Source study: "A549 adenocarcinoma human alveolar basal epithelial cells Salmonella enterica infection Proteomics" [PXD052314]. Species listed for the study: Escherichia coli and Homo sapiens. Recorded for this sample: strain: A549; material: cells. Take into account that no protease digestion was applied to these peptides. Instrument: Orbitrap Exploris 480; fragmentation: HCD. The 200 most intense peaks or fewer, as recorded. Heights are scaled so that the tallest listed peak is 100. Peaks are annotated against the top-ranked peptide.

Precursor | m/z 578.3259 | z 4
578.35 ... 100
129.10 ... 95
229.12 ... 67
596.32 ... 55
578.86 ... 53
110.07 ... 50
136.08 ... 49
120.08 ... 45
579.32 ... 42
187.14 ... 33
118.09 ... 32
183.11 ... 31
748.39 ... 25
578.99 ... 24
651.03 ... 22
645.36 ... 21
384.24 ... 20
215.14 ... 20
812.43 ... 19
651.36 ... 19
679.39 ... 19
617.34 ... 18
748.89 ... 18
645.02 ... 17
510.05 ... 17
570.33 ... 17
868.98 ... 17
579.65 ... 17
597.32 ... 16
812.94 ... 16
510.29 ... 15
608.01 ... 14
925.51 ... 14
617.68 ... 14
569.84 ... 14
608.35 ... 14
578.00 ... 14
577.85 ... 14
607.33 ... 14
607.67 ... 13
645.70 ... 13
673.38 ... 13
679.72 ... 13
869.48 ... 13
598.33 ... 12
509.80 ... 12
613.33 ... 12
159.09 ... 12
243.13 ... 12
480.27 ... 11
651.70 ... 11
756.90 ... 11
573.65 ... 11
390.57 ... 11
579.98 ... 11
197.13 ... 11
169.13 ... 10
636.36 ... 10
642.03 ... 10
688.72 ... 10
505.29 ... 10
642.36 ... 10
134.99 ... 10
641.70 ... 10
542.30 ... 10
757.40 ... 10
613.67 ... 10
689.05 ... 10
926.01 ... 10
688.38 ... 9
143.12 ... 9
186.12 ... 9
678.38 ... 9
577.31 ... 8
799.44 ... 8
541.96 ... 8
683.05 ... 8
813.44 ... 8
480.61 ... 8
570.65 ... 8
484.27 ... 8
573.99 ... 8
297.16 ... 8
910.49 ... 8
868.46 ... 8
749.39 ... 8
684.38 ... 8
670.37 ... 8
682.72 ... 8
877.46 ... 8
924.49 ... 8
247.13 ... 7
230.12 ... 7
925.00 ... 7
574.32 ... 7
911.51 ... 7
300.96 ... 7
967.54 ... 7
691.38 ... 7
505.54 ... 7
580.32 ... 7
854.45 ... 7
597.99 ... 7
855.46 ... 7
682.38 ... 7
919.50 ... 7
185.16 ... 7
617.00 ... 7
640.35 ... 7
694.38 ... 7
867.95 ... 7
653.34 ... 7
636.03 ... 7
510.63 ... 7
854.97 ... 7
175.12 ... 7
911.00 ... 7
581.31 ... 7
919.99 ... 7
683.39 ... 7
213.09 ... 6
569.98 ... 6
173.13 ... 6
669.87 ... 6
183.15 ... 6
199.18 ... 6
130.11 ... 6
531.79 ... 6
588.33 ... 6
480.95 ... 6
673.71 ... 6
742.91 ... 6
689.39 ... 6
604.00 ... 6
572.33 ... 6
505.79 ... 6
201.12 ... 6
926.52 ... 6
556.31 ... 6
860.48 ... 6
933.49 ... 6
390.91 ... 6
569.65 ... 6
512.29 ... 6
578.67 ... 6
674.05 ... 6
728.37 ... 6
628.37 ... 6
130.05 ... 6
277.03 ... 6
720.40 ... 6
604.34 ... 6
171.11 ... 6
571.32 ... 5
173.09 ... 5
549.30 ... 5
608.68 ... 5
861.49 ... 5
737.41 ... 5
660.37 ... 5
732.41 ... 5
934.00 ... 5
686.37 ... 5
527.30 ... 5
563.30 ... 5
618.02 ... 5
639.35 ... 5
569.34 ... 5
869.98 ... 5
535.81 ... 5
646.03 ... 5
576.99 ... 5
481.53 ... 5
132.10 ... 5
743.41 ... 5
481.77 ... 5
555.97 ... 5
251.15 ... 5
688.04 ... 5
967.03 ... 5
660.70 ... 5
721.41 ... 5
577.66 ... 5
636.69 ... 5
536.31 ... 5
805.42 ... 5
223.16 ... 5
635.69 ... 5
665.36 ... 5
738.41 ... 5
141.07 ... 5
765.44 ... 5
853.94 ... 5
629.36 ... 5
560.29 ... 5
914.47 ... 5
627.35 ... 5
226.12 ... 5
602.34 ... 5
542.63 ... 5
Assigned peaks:
y_1 +V 118.09
y_2 +E 247.13
y_13^2 765.44
y_15^3 +GK 572.33
b_3 +RLN 384.24
b_5 +PD 596.32
b_6 +G 653.34
b_13^2 748.39
b_14^2 +K 812.43
b_15^2 +I 868.98
b_16^2 +L 925.51
b_16^3 617.34
b_17^3 +T 651.03
b_18^3 +I 688.72
y_2-H2O 229.12
b_17-H2O^2 967.03
y_2-H2O isotope 230.12
b_5 isotope 597.32
b_16^3 isotope 617.68
b_16^3 2nd isotope 618.02
b_17^3 isotope 651.36
b_17^3 2nd isotope 651.70
b_18^3 isotope 689.05
b_18^3 2nd isotope 689.39
b_13^2 isotope 748.89
b_13^2 2nd isotope 749.39
b_14^2 isotope 812.94
b_14^2 2nd isotope 813.44
b_15^2 isotope 869.48
b_15^2 2nd isotope 869.98
b_16^2 isotope 926.01
b_16^2 2nd isotope 926.52
b_17-H2O^2 isotope 967.54
Proposed peptide: RLNPDGKSIRNEDKILTIEV [very high]
Elemental formula: C99H172N30O33
Mass error: +1.8 ppm
Cleavages seen: 11 of 19
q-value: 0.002
Organism: Homo sapiens
Precursor neutral mass: 2309.274 Da
Residues whose order the peaks leave open: R1-N3, P4-D5, S8-D13